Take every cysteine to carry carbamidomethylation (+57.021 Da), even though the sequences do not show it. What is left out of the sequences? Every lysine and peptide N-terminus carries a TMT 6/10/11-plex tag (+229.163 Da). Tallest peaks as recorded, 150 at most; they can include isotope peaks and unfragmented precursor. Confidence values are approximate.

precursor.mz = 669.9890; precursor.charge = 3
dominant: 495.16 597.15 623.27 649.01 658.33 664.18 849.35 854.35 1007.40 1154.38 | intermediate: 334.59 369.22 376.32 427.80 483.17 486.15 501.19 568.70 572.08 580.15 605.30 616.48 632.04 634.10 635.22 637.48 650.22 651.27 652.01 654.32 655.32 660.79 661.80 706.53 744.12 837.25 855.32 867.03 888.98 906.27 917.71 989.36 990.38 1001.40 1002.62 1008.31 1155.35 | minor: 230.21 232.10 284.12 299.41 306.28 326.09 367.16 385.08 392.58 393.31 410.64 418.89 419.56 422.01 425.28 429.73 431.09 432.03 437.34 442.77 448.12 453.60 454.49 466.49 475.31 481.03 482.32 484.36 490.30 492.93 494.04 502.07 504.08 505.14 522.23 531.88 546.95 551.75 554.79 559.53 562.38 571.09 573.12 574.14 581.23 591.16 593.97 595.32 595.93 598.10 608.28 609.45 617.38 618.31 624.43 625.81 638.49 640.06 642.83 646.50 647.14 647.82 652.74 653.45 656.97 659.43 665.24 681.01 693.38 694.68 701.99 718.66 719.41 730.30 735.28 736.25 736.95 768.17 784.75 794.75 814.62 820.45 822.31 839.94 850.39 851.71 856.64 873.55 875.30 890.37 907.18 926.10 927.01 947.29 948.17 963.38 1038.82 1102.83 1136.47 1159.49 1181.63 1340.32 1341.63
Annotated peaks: y(2) +GR (232.10), y(3) +H (369.22), y(4) +N (483.17), y(5) +N (597.15), y(7) +WA (854.35), y(7) 2+ (427.80), y(8) +F (1001.40), y(8) 2+ (501.19), y(9) 2+ +T (551.75), y(10) +G (1159.49), y(10) 2+ (580.15), y(13) 2+ +TPE (744.12), b(2) +YE (522.23), b(3) +T (623.27), b(5) +PE (849.35), b(6) +G (906.27), b(7) +T (1007.40), b(8) +F (1154.38), b(10) 2+ +WA (706.53), b(13) 2+ +NNH (888.98), b(14) 2+ +G (917.71), y(6)-NH3 (651.27), b(3)-H2O (605.30), b(7)-H2O (989.36), b(7)-H2O 2+ (495.16), b(8)-H2O (1136.47), b(8)-H2O 2+ (568.70), b(9)-H2O 2+ (661.80), y(6) 2+ or y(8) 3+ (334.59), b(7) 2+ or b(2)-H2O (504.08), prec-H2O 3+ (664.18), y(4) isotope (484.36), y(5) isotope (598.10), b(3) isotope (624.43), b(5) isotope (850.39), y(7) isotope (855.32), b(6) isotope (907.18), b(7)-H2O isotope (990.38), b(7) isotope (1008.31), b(8) isotope (1155.35)
Putative peptide: YETPEGTFWANNHGR (0.99)
Elemental formula: C87[13C]4H127N24[15N]O27
Mass error: +0.7 ppm
Share of listed intensity explained: 56%
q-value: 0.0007

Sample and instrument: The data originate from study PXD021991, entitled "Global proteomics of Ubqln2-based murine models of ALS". Species in the dataset: Homo sapiens and Mus musculus. Sample details: material: hippocampus; tmt channels: Ubqln2 knockout and wild type littermates mixed; method: TMT10-plex SPS-MS3, Orbitrap Fusion; fraction: 3. Enzyme: trypsin. The fragments were produced by CID. Fragment tolerance: 0.5 m/z.